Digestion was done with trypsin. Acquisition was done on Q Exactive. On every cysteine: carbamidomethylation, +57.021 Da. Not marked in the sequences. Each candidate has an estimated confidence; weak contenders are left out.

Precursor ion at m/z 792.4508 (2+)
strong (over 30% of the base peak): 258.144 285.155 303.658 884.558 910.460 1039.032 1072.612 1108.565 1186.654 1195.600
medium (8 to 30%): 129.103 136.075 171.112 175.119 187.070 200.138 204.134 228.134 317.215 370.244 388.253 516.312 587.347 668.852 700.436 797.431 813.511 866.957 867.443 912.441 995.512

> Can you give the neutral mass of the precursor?
(m/z − 1.00728) × 2 = 1582.887 Da.

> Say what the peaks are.
b3 = 285.155, y11 = 1072.612, y12 = 1186.654, y9 = 884.558, y8 = 813.511, y7 = 700.436, y6 = 587.347, y4-H2O = 370.244, b9-NH3 = 867.443, int NI-CO = 200.138, y4 = 388.253, y1-H2O = 129.103, y2 = 204.134, y5 = 516.312, int NI = 228.134, y3 = 317.215, b2 = 171.112

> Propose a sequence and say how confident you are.
1. LGNINGMAILAQALGK: 99%